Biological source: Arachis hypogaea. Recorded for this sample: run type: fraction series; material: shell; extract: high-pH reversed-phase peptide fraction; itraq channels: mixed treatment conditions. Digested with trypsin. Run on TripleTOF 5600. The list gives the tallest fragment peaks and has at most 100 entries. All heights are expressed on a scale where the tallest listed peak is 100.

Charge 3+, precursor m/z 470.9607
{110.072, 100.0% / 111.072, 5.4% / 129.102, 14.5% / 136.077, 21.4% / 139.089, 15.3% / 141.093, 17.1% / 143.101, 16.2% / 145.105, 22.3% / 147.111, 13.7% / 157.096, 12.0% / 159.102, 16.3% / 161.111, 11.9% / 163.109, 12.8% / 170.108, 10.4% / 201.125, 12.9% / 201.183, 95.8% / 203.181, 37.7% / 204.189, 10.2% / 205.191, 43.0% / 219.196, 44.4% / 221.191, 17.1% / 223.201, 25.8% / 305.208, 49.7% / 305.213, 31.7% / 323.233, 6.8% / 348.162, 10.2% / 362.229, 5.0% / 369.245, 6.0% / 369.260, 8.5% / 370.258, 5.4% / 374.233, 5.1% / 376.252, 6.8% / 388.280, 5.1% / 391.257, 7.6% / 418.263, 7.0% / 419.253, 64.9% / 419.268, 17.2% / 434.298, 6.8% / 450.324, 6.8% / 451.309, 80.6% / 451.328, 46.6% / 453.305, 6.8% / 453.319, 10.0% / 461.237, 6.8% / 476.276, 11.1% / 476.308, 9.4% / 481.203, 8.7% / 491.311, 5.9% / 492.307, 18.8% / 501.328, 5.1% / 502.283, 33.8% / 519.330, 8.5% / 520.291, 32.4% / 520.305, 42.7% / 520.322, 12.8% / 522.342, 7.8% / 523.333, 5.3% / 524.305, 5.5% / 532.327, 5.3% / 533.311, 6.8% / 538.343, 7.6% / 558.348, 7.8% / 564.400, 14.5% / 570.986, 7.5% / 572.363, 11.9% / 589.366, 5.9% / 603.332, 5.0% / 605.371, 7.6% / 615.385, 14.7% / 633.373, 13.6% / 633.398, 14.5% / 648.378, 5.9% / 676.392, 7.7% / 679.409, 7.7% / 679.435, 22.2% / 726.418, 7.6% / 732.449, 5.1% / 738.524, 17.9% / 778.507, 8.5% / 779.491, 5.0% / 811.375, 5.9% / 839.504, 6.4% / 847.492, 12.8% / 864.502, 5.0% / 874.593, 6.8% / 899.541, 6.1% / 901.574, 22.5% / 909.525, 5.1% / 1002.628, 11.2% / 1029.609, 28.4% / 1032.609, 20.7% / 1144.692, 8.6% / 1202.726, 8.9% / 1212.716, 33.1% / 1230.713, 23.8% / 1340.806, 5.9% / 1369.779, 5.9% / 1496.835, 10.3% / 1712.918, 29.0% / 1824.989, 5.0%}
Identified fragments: 305.213 is whole tag, 391.257 is a1+, 419.253 is b1+, 434.298 is y1-NH3+, 451.328 is y1+, 492.307 is a2+, 502.283 is b2-H2O+, 520.305 is b2+, 564.400 is y2+, 605.371 is a3+, 615.385 is b3-H2O+, 633.398 is b3+, 679.435 is y3+, 732.449 is b4+, 778.507 is y4+, 847.492 is b5+, 874.593 is y5-NH3+
First choice: (itraq8)-NTLVDLK(itraq8)
Match confidence: almost certain, 99%
PTMs: an iTRAQ 8-plex tag on the N-terminus and an iTRAQ 8-plex tag on K7; Mass error: -7.1 ppm; Explained intensity: 22%; Bonds covered: 6 of 6; Neutral mass: 1409.860 Da; Residues whose order the peaks leave open: none